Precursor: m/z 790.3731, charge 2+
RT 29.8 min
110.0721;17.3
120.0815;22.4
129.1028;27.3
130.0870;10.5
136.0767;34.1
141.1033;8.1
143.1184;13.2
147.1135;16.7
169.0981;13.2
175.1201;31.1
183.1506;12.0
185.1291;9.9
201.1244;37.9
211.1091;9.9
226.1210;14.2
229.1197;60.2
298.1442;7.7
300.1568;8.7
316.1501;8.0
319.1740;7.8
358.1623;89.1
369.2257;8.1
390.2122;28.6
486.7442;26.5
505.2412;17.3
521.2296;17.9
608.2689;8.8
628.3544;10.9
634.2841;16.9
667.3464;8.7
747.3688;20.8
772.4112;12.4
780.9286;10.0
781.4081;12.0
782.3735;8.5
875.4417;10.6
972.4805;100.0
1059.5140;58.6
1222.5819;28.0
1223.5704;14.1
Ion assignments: y1 +R 175.1201, y3 +GS 319.1740, y4 +A 390.2122, y5 +D 505.2412, y6 +E 634.2841, y7 +L 747.3688, y9 +PQ 972.4805, y9(2+) 486.7442, y10 +S 1059.5140, y11 +Y 1222.5819, b2 +(fo)-SI 229.1197, b3 +E 358.1623, b4 +Y 521.2296, b2-H2O 211.1091, a2 201.1244, int(PQ) 226.1210, Imm-Y 136.0767
Proposed peptides:
1. (fo)-SIEYSPQLEDAGSR	0.90
Theoretical neutral mass: 1578.7162 Da; Share of listed intensity explained: 68%; Organism: Homo sapiens; Neutral mass: 1578.732 Da; Residues the ladder does not order: S1-I2, P6-Q7, G12-S13

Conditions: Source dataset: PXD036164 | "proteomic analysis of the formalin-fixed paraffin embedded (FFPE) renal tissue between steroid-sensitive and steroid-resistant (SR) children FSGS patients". Organism: Homo sapiens. Sample conditions: material: kidney biopsy, formalin-fixed paraffin-embedded; clinical group: focal segmental glomerulosclerosis (children). Enzyme used for proteolysis: trypsin. Spectra were recorded on Q Exactive HF using HCD fragmentation.